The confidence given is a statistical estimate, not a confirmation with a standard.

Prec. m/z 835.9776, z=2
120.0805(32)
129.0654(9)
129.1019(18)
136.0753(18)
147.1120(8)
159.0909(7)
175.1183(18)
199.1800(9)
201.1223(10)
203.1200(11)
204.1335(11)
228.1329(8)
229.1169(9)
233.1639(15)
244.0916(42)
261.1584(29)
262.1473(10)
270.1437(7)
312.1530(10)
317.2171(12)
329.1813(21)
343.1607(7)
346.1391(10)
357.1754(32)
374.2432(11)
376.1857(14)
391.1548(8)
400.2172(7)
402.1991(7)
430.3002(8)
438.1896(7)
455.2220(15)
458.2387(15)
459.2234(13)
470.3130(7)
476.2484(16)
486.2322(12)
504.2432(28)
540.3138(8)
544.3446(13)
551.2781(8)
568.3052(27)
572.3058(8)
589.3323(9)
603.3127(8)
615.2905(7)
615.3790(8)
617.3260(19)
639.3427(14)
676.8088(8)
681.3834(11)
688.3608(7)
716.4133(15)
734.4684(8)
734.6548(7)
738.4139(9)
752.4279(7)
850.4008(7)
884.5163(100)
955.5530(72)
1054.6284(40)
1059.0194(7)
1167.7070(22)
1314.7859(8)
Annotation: 120.08 [imm F] | 129.07 [b2] | 129.10 [y1-H2O] | 147.11 [y1] | 201.12 [internal DL-CO] | 204.13 [y2] | 228.13 [internal NI] | 229.12 [internal DL] | 233.16 [internal LF-CO] | 244.09 [b3] | 261.16 [internal LF] | 270.14 [internal PAT] | 317.22 [y3] | 329.18 [a4] | 357.18 [b4] | 374.24 [internal LFL] | 376.19 [internal DLF] | 400.22 [internal TANI] | 430.30 [y4] | 455.22 [internal PATAN] | 476.25 [a5] | 486.23 [b5-H2O] | 504.24 [b5] | 544.34 [y5] | 568.31 [internal PATANI] | 589.33 [a6] | 615.38 [y6] | 617.33 [b6] | 884.52 [y9] | 955.55 [y10] | 1054.63 [y11] | 1167.71 [y12]
Proposed sequence: GADLFLVAPATANILGK 0.99
Formula: C77H127N19O22
Theoretical neutral mass: 1669.9403 Da
Precursor error: +0.2 ppm
Bond coverage: 13 of 16
From protein: Coenzyme A biosynthesis bifunctional protein CoaBC (coaBC, Q2RK29)
Position in protein: 82-98

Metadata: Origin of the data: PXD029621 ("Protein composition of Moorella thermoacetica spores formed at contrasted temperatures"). Biological source: Moorella thermoacetica ATCC 39073. Proteins were digested with trypsin. Acquisition details: instrument Exactive Plus, fragmentation HCD.